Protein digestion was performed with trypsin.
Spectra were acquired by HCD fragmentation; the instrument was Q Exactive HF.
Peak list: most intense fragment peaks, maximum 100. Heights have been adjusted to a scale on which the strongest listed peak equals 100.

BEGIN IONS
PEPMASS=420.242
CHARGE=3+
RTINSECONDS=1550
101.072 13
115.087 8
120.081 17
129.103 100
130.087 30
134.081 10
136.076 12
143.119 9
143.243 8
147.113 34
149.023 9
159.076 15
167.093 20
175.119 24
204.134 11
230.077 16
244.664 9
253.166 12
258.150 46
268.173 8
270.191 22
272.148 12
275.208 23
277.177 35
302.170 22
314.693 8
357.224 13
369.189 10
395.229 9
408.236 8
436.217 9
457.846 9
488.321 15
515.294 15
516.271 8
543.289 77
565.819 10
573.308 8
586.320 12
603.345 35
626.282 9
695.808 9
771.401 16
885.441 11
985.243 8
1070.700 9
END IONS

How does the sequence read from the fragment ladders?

At charge 3+, a precursor m/z of 420.242 gives a neutral mass of 1257.704 Da.

y ladder, read from the C-terminal end, beginning with water plus a proton (19.018):
y1 147.113: +128.095 = K
y2 275.208: +128.095 = K
y4 488.321: +213.113 = a gap that may be G + R, or N + V (this step gives no order)
y5 603.345: +115.024 = D
MH+ minus the last y ion: 655.37 = a gap that this step does not resolve

In the b series, reading runs from the N-terminus and begins at a proton (1.007):
b2 270.191: +269.184 = a gap that may be L/I + R (this step gives no order)
b3 357.224: +87.033 = S
b4 543.289: +186.065 = E(+57.02)
b6 771.401: +228.112 = a gap that may be D + L/I, or E + V, or M + P (this step gives no order)
b7 885.441: +114.040 = N
Going from the last b ion to the whole peptide (MH+ minus water): 355.26 = a gap that this step does not resolve

The complement of y 603.345 lies 113.08 from b 543.289: L/I
The complement of y 275.208 lies 99.07 from b 885.441: V

Together the steps give [gap 269.184]SE(+57.02)LDNVKK, with each open stretch written as its mass. L = Leu or Ile.

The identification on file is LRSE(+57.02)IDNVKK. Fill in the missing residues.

LR accounts for the 269.184 gap (calc. 269.185).
The whole peptide comes to 1257.704 Da, against 1257.704 measured.

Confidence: 90%
Marked peaks:
| m/z | ion |
|---|---|
| 147.113 | y1 |
| 275.208 | y2 |
| 488.321 | y4 |
| 244.664 | y4^2+ |
| 603.345 | y5 |
| 573.308 | y9^2+ |
| 270.191 | b2 |
| 357.224 | b3 |
| 543.289 | b4 |
| 272.148 | b4^2+ |
| 771.401 | b6 |
| 885.441 | b7 |
| 129.103 | y1-H2O |
| 130.087 | y1-NH3 |
| 586.320 | y5-NH3 |
| 253.166 | b2-NH3 |
| 515.294 | a4 |